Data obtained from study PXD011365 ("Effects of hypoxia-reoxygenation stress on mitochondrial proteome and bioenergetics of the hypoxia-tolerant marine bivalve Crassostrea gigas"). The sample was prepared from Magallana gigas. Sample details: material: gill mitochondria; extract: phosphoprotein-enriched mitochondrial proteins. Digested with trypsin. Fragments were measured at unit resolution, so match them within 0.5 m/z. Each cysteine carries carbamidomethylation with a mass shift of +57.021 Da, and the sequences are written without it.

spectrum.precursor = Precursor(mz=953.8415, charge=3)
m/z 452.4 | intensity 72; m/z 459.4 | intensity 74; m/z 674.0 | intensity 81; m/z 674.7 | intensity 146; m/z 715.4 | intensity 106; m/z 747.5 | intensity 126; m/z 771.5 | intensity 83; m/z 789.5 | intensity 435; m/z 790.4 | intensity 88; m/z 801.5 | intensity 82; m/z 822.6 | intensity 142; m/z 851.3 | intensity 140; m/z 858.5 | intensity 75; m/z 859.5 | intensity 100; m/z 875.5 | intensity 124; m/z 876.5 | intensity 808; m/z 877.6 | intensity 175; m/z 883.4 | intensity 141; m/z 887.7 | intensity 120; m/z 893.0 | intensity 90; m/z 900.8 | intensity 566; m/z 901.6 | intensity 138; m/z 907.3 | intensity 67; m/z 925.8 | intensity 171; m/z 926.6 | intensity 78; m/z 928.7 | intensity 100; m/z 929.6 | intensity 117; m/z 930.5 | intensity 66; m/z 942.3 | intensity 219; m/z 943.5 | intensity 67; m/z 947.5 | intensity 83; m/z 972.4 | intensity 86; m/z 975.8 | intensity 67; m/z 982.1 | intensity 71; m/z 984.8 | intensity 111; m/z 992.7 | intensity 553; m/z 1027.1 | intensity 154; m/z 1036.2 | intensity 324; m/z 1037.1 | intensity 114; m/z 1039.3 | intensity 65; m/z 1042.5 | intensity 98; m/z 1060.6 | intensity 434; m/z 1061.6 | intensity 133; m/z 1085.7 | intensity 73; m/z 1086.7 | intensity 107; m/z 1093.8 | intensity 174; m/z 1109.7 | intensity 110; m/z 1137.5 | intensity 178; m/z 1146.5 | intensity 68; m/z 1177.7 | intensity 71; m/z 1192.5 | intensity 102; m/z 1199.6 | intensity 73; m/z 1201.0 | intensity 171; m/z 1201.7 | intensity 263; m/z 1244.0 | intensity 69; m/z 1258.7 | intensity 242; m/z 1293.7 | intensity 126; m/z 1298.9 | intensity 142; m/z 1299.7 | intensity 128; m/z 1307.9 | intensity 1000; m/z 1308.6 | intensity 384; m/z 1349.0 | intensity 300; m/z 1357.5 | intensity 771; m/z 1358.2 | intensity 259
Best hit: NIYDQLKPIIAGSETGVLASDSQNVVK
Probability correct: 0.99
Chemical formula: C125H207N33O43
Precursor error: +0.0 ppm
Matched intensity: 61%
Precursor neutral mass: 2858.503 Da
Order taken from the database: N1-D4, Q5-L6, I10-G16, N24-V25
Marked peaks: y4 at 459.4, b6 at 747.5, y7 at 789.5, y7+i at 790.4, b15^2 or y17-18^2 at 822.6, b16^2 at 851.3, y8-17 at 859.5, b7 at 875.5, y8 at 876.5, y8+i at 877.6, b17^2 at 900.8, y9 at 947.5, b8 at 972.4, b19^2 at 992.7, b20-18^2 at 1027.1, b20^2 at 1036.2, y10-18 at 1042.5, y10 at 1060.6, y10+i at 1061.6, b9 at 1085.7, b21^2 at 1093.8, b22^2 at 1137.5, y23^2 at 1177.7, y12-17 at 1199.6, b23^2 at 1201.0, b25-18^2 or a12 at 1298.9, b25^2 at 1307.9, b26^2 at 1357.5